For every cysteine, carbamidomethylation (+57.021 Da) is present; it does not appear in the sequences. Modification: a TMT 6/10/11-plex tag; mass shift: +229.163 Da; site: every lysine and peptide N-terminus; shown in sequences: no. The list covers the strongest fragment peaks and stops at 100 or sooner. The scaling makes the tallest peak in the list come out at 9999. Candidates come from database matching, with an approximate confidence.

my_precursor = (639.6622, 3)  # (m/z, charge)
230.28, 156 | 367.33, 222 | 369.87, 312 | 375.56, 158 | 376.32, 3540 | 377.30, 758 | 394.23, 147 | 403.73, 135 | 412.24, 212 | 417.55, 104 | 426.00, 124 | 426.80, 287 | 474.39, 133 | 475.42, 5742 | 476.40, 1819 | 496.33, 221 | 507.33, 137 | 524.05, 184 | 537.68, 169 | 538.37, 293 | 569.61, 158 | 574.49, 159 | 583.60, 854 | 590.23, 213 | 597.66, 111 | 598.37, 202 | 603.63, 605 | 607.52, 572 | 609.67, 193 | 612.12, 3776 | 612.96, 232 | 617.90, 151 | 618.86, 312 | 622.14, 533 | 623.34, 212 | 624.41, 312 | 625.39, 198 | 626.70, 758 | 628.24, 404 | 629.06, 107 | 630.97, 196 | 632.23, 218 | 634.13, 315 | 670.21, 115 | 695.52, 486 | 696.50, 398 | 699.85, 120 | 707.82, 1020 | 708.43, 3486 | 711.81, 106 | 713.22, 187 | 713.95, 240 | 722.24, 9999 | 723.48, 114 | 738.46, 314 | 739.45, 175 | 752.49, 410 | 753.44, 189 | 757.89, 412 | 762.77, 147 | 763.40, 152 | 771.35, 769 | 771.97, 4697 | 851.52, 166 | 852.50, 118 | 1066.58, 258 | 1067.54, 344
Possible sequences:
  HEQNID[Dehydrated]CGGGYVK	0.85
Mods: dehydration on D6
Calculated monoisotopic mass: 1915.9616 Da
Bond coverage: 9 of 12
Protein match: Calreticulin (CALR, P27797)
Location: 99-111
Measured neutral mass: 1915.965 Da
Residues the ladder does not order: D6-G8, G10-Y11
Ions assigned: 367.33 -> b1; 369.87 -> b4²⁺; 376.32 -> y1; 377.30 -> y1+i; 475.42 -> y2; 476.40 -> y2+i; 496.33 -> b2; 583.60 -> b8²⁺; 612.12 -> b9²⁺; 624.41 -> b3; 695.52 -> y4; 722.24 -> b11²⁺; 738.46 -> b4; 739.45 -> b4+i; 752.49 -> y5; 753.44 -> y5+i; 771.35 -> b12²⁺; 1066.58 -> y8

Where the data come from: The analysed material came from Homo sapiens. The sample: run type: fraction series; strain: Jurkat; material: cells; health: T-cell acute lymphoblastic leukemia cell line; time: 4 hours; tmt channels: vehicle (DMSO) x3, ALV1 1 µM, ALV2 1 µM; fraction: 13. Cleavage enzyme: trypsin. Setup: Orbitrap Fusion Lumos, CID. Fragment masses are of low resolution, good to about 0.5 m/z.